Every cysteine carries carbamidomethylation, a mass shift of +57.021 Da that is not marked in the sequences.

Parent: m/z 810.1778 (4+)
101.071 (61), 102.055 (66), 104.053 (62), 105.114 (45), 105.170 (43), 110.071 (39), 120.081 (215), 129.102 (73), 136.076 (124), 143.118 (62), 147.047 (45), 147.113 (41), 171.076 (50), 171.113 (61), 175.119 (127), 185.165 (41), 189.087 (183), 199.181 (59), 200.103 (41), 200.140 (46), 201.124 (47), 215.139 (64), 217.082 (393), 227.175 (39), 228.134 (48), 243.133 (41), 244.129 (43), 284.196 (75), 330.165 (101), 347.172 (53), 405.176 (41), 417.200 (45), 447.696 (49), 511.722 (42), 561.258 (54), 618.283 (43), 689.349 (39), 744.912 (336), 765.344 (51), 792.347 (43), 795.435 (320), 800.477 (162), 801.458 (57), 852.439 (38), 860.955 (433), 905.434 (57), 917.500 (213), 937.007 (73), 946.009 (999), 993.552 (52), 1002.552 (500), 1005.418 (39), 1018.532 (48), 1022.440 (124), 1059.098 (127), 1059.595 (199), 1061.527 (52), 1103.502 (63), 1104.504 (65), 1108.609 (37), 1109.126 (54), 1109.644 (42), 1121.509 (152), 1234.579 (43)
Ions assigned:
175.119 y1 +R
800.477 y6
744.912 y12++
795.435 y13++ +T
860.955 y14++ +M
917.500 y15++ +L
946.009 y16++ +G
1002.552 y17++ +L
1059.098 y18++ +I
217.082 b2 +SE
330.165 b3 +L
417.200 b4 +S
765.344 b7 +SNF
1022.440 b9 +EQ
1121.509 b10 +V
1061.527 y8-NH3
852.439 y14-NH3++
937.007 y16-H2O++
993.552 y17-H2O++
1005.418 b9-NH3
1103.502 b10-H2O
189.087 a2
143.118 internal-LG-CO
171.113 internal-LG
199.181 internal-IL-CO
200.140 internal-QV-CO
201.124 internal-LS
215.139 internal-EL-CO
227.175 internal-IL
228.134 internal-QV
243.133 internal-EL
284.196 internal-ILG
405.176 internal-FEQ
689.349 internal-PTVLYD
101.071 immonium Q
102.055 immonium E
104.053 immonium M
120.081 immonium F
136.076 immonium Y
1059.595 y18++ M+1
1104.504 b10-H2O M+1
ID: SELSSNFEQVILGLMTPTVLYDVQELRR (confidence 0.99)
Mods: none | Monoisotopic mass: 3236.6751 Da | Backbone bonds with an ion: 14 of 27 | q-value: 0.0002 | Protein's organism: Mus musculus | Precursor neutral mass: 3236.682 Da | Residues whose order the peaks leave open: S1-E2, S5-F7, E8-Q9, P17-D22, V23-R27

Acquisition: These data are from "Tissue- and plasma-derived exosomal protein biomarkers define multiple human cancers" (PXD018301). Species listed for the study: Homo sapiens and Mus musculus. Sample conditions: strain: 4T1 (breast cancer cell line); material: exosomes from cell culture supernatant; extract: sequential ultracentrifugation, tryptic digest. Proteins were cut into peptides with trypsin. The data were collected using HCD fragmentation.